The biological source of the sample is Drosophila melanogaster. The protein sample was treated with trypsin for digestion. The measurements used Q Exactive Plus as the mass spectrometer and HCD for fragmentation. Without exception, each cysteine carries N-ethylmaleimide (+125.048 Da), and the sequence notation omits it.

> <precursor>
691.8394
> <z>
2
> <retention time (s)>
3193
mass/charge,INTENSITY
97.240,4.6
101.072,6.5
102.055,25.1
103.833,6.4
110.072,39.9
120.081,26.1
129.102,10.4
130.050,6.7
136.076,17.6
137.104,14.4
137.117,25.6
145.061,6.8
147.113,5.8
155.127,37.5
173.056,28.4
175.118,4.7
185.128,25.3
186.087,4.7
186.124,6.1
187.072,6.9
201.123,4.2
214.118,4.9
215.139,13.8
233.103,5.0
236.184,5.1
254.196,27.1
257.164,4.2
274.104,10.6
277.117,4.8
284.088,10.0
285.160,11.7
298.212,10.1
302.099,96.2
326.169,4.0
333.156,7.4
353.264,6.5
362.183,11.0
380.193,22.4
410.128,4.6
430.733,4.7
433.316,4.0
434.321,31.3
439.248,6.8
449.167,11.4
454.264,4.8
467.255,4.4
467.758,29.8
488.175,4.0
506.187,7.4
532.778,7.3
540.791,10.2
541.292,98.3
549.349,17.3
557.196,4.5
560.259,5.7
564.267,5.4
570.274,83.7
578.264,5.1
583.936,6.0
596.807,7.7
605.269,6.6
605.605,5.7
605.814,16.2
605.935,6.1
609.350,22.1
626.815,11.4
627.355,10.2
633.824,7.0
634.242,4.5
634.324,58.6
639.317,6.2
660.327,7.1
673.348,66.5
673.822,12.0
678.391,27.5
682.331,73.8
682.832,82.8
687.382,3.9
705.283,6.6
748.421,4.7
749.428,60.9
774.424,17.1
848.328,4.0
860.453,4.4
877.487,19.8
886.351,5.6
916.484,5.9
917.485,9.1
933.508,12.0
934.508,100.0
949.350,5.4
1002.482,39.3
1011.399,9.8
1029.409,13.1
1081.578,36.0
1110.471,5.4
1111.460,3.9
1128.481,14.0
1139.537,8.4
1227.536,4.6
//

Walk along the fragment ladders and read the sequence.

Taking the precursor at m/z 691.8394 with its charge of 2+, we get a neutral mass of 1381.664 Da.

y ladder as read from the C-terminus, with water plus a proton (19.018) as the base:
y1 185.128: +166.110 = R(+10.01)
y2 298.212: +113.084 = L/I
y3 434.321: +136.109 = K(+8.01)
y4 549.349: +115.028 = D
y5 678.391: +129.042 = E
y6 749.428: +71.037 = A
y7 877.487: +128.059 = Q
y8 934.508: +57.021 = G
y9 1081.578: +147.070 = F
Mass difference, last y ion to MH+: 301.09 = a gap, perhaps D + W

b series, N-terminal residue first, counted from a proton (1.007):
b2 173.056: +172.049 = a gap, perhaps D + G
b3 302.099: +129.043 = E
b4 449.167: +147.068 = F
b5 506.187: +57.020 = G
b6 634.242: +128.055 = Q
b7 705.283: +71.041 = A
b9 949.350: +244.067 = a gap, perhaps D + E
Last b -> MH+ - H2O (whole peptide): 415.31 = a gap of unknown composition

Together the steps give {172.049}EFGQAEDK[Label:13C(6)15N(2)]LR[Label:13C(6)15N(4)], with each open stretch written as its mass. L is written for L/I.

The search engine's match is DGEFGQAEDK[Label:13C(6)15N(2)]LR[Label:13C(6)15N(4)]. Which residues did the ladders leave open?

The gap of 172.049 is DG, calculated 172.048.
The whole peptide comes to 1381.659 Da, against 1381.664 measured.

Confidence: almost certain
Ion assignments:
  101.072 Imm-Q
  102.055 Imm-E
  120.081 Imm-F
  145.061 a(2)
  173.056 b(2)
  185.128 y(1)
  186.087 internal GQ
  187.072 internal GE
  274.104 a(3)
  277.117 internal EF
  284.088 b(3)-H2O
  298.212 y(2)
  302.099 b(3)
  333.156 internal FGQ
  430.733 y(7)-NH3^2
  434.321 y(3)
  439.248 y(7)^2
  449.167 b(4)
  467.758 y(8)^2
  488.175 b(5)-H2O
  506.187 b(5)
  532.778 y(9)-NH3^2
  541.292 y(9)^2
  549.349 y(4)
  596.807 y(10)-H2O^2
  605.814 y(10)^2
  634.242 b(6)
  634.324 y(11)^2
  678.391 y(5)
  682.832 precursor-H2O^2
  705.283 b(7)
  749.428 y(6)
  860.453 y(7)-NH3
  877.487 y(7)
  917.485 y(8)-NH3
  934.508 y(8)
  949.350 b(9)
  1081.578 y(9)